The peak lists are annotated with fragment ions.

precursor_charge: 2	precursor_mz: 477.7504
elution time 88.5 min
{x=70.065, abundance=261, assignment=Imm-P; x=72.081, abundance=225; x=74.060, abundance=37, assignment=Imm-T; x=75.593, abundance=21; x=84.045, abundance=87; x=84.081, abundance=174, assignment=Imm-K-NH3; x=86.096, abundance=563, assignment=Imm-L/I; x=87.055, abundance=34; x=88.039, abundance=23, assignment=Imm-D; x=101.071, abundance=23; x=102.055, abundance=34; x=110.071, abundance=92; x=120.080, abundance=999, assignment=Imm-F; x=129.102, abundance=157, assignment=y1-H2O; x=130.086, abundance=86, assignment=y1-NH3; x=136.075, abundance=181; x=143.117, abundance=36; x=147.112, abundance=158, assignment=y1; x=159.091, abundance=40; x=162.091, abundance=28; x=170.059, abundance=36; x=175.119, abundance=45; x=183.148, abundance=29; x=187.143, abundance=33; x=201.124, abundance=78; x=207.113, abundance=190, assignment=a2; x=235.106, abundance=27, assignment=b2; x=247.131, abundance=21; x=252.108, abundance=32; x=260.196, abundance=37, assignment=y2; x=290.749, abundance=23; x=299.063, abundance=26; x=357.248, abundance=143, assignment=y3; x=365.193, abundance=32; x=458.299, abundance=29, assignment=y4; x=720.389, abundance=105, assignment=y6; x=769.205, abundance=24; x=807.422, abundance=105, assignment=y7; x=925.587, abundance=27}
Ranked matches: {"FSFDTPIK": 0.99}
Formula: C46H67N9O13
Precursor mass error: +0.4 ppm
Matched intensity: 72%
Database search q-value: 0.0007
Source protein: CLIC2 (MEDL_40750, A0A8S3T1F6)
Neutral mass: 953.486 Da
Order not shown by the fragments: F3-D4

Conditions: The sample was sourced from Mytilus edulis. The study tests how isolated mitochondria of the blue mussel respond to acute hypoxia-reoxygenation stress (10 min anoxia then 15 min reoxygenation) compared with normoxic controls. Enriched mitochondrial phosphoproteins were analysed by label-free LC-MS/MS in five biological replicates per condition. Experimental condition: material: digestive gland mitochondria; extract: phosphoprotein enrichment; treatment: normoxic control. The proteins had been digested by trypsin. Instrument | Q Exactive.